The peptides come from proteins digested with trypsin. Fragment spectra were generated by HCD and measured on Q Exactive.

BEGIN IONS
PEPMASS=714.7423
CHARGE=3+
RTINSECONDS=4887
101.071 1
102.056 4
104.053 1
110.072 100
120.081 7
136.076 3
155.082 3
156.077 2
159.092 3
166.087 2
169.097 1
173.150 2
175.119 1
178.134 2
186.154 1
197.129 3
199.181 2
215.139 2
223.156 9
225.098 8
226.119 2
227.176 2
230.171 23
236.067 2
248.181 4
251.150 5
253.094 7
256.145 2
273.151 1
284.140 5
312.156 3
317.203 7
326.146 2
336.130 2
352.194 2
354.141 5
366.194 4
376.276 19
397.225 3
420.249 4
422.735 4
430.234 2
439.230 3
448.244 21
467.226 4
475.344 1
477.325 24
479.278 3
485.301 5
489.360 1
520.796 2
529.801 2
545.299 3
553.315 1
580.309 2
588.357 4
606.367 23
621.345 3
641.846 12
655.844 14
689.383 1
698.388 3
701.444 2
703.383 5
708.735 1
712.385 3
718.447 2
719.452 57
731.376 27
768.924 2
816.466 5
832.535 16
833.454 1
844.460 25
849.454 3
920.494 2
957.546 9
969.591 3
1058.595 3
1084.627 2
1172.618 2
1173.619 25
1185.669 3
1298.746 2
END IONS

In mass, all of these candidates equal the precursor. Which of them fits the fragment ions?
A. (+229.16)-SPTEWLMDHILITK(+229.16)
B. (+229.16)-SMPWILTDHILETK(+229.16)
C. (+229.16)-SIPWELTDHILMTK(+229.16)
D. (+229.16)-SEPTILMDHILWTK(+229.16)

Option B.

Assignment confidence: 0.99
Marked peaks:
| m/z | ion |
|---|---|
| 102.056 | E immonium |
| 104.053 | M immonium |
| 110.072 | H immonium |
| 159.092 | W immonium |
| 197.129 | internal LT-H2O |
| 199.181 | internal IL-CO |
| 215.139 | internal LT |
| 223.156 | internal HI-CO |
| 225.098 | internal DH-CO |
| 227.176 | internal IL |
| 230.171 | intact tag |
| 251.150 | internal HI |
| 253.094 | internal DH |
| 256.145 | internal PW-CO |
| 284.140 | internal PW |
| 317.203 | b(1) |
| 336.130 | internal TDH-H2O |
| 354.141 | internal TDH |
| 376.276 | y(1) |
| 397.225 | internal PWI |
| 420.249 | a(2) |
| 430.234 | b(2)-H2O |
| 448.244 | b(2) |
| 467.226 | internal LTDH |
| 477.325 | y(2) |
| 485.301 | y(6)++ |
| 545.299 | b(3) |
| 588.357 | y(3)-H2O |
| 606.367 | y(3) |
| 655.844 | b(9)++ |
| 701.444 | y(4)-H2O |
| 703.383 | b(10)-H2O++ |
| 708.735 | precursor-H2O+++ |
| 712.385 | b(10)++ |
| 719.452 | y(4) |
| 731.376 | b(4) |
| 768.924 | b(11)++ |
| 816.466 | a(5) |
| 832.535 | y(5) |
| 833.454 | b(12)++ |
| 844.460 | b(5) |
| 957.546 | b(6) |
| 969.591 | y(6) |
| 1058.595 | b(7) |
| 1084.627 | y(7) |
| 1173.619 | b(8) |
| 1185.669 | y(8) |
| 1298.746 | y(9) |